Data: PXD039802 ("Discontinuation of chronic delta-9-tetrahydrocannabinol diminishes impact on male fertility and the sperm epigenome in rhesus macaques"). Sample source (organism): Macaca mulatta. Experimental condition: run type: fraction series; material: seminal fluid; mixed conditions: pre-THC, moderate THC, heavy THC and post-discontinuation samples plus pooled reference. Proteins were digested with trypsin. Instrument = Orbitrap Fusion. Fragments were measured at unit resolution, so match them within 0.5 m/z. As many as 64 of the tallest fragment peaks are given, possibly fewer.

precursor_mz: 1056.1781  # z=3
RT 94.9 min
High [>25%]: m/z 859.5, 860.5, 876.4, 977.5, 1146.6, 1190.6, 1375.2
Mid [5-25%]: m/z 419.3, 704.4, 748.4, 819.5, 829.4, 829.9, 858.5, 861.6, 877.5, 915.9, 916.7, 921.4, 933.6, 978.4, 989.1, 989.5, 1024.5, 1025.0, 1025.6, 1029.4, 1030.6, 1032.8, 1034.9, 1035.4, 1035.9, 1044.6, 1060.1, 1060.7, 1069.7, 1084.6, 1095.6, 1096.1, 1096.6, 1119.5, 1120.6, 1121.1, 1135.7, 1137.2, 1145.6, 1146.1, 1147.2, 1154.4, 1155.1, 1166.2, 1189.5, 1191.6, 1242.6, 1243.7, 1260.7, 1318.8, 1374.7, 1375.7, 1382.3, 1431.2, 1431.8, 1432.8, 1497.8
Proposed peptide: [TMTpro]-VGDSPVPGAGAYADDTAGAAAATGDGDILMR [probable, 90%]
Mods: a TMTpro tag on the N-terminus | Theoretical neutral mass: 3165.5209 Da | Intensity explained: 55% | Backbone bonds with an ion: 13 of 30 | Order taken from the database: G2-V6, P7-A9, G10-A19, D27-I28, M30-R31
Peak labels: b6 859.5, y8 876.4, b6+i 860.5, y12 1190.6, y9 977.5, b19^2 989.1, b28^2 1374.7, y6 704.4, b17-H2O^2 915.9, b26^2 1260.7, y8+i 877.5, y11 1119.5, y27-H2O^2 or y13-H2O 1243.7, y3 419.3, b22^2 1095.6, b20^2 1024.5, y12+i 1191.6, y7 819.5, b29^2 1431.2, y9+i 978.4, b21^2 1060.1, b9 1084.6, b15-H2O^2 829.9, y11+i 1120.6, y30^2 1382.3, y25-H2O^2 1145.6, b23-H2O^2 1137.2